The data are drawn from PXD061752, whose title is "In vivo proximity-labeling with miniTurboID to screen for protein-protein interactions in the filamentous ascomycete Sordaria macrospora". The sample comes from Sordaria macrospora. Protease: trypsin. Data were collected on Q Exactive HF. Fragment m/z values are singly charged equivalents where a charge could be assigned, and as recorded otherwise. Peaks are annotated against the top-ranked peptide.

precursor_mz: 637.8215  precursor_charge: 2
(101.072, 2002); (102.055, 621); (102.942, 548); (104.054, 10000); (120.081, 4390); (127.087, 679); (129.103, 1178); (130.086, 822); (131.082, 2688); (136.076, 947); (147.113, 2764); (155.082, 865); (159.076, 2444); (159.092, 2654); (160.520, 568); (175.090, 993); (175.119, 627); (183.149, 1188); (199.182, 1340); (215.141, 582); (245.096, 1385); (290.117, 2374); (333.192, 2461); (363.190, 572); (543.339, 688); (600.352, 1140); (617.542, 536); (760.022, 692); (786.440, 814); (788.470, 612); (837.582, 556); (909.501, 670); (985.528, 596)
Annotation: 101.07 imm. Q, 104.05 imm. M, 127.09 internal GP-CO, 129.10 y_1-H2O, 130.09 y_1-NH3, 131.08 a_2, 147.11 y_1, 155.08 internal GP, 159.08 b_2, 159.09 imm. W, 290.12 b_3, 333.19 y_2, 600.35 y_5, 786.44 y_6, 985.53 y_8
Assignment: SAMAQWGPIWK
How sure: 0.99
Also possible: none found
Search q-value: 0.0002
Precursor neutral mass: 1273.628 Da
Residues whose order the peaks leave open: S1-A2, A4-Q5, G7-I9